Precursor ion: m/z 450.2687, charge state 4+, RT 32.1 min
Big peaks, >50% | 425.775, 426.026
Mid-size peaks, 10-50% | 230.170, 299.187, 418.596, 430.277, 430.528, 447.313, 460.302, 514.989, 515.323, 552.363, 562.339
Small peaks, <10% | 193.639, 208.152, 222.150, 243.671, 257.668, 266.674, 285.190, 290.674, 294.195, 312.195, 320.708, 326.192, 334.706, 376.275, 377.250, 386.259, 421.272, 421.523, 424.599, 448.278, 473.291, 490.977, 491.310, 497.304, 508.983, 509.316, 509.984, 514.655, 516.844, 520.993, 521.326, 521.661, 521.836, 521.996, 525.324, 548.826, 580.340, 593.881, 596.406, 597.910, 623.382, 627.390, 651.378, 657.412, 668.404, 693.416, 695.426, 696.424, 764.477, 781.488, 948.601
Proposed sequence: [TMT6plex]-RGAT[Phospho]AIK[TMT6plex]DAK[TMT6plex]
Assignment confidence: 0.99
Modifications: a TMT 6/10/11-plex tag on the N-terminus, phosphorylation on T4, a TMT 6/10/11-plex tag on K7 and a TMT 6/10/11-plex tag on K10
Molecular formula: C67[13C]12H140N18[15N]3O23P
Calculated mass: 1797.0482 Da
Explained intensity: 61%
Protein match: Phosphoglycerate mutase 2 (Pgam2, O70250)
Location: 40-49
Residues the ladder does not order: none
Assigned peaks: 193.64: b1^2, 222.15: b2^2, 230.17: whole tag, 257.67: b3^2, 299.19: b4-H3PO4^2, 334.71: b5-H3PO4^2, 376.28: y1, 425.78: prec-H3PO4^4, 426.03: prec-H3PO4^4 M+1, 447.31: y2, 460.30: y4^2, 497.30: b3-NH3, 516.84: y5^2, 552.36: y6^2, 562.34: y3, 593.88: y7-H3PO4^2, 627.39: b8-H3PO4^2, 657.41: int. AIK[TMT6plex]D, 668.40: b5-H3PO4, 781.49: b6-H3PO4

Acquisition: The sample under study is from Mus musculus. Experimental condition: strain: C57BL/6J; material: quadriceps muscle; extract: TiO2 phosphopeptide enrichment (acetyl-lysine flow-through); sex: female; mixed groups: young, aged, aged + Corylin, pooled reference. Digestion of the proteins employed trypsin. These spectra were measured on Orbitrap Fusion Lumos.